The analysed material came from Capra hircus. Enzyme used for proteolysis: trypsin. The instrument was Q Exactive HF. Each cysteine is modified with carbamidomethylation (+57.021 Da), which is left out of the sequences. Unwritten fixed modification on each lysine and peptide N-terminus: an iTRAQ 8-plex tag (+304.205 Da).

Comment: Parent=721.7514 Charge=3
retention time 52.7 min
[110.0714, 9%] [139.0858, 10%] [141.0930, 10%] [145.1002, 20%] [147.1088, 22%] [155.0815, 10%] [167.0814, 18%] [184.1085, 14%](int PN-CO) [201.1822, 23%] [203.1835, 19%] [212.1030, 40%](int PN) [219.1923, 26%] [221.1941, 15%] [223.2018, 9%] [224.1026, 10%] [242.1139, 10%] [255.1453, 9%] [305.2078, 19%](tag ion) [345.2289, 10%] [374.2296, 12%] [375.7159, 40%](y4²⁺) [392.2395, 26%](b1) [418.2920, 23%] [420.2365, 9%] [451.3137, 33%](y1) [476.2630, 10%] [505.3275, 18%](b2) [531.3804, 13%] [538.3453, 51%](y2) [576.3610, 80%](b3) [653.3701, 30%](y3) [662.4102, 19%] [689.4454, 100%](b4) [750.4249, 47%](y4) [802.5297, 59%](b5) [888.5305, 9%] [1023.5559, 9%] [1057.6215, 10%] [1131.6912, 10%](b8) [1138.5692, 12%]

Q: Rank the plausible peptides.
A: SIALLLTDAPNPN(deam)SK
Posterior probability: 99%

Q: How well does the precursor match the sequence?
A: Referenced to the computed m/z of 721.7542, the error is -3.9 ppm.

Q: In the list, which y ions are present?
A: y1, y2, y3 and y4.